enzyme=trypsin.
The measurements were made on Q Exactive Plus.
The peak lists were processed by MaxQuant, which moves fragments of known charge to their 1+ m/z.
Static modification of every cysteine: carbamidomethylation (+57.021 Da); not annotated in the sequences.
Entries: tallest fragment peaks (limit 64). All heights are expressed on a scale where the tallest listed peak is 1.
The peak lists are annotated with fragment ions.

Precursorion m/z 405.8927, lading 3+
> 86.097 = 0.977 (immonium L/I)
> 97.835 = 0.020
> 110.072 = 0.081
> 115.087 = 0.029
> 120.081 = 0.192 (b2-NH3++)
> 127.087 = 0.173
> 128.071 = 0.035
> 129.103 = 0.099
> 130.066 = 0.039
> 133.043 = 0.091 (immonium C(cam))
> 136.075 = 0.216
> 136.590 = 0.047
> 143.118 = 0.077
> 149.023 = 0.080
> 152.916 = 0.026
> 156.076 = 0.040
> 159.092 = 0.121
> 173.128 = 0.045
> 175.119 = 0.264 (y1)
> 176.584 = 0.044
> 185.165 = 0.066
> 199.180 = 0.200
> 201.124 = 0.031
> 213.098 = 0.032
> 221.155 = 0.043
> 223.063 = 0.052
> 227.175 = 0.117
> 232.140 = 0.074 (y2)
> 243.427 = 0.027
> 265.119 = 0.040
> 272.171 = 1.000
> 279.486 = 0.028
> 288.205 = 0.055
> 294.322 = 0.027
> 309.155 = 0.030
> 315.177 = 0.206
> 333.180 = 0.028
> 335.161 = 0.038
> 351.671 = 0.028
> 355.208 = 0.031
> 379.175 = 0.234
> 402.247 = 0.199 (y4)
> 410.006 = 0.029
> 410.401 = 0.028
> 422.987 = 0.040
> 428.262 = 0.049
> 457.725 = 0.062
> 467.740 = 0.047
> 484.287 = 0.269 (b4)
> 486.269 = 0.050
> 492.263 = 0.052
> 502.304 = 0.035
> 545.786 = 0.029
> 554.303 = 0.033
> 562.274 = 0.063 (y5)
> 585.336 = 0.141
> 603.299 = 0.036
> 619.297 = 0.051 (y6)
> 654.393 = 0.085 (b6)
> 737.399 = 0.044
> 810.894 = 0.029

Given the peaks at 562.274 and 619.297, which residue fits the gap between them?
gap=57.023; residue=glycine (G); residue mass=57.021

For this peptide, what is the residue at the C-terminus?
Arginine, R.

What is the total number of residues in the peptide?
A total of 11 residues.

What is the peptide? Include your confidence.
RVLDIGCGIGR (confidence 0.99)

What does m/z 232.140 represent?
That's y2 at m/z 232.140, in other words the last 2 residues (GR), charge 1+.

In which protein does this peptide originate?
Class I SAM-dependent methyltransferase (tam_7, A0A0C7D3N1), residues 70 to 80 (other genes whose proteins hold it: 1).

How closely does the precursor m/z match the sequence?
Using the theoretical m/z of 405.8924, one obtains an error of +0.7 ppm.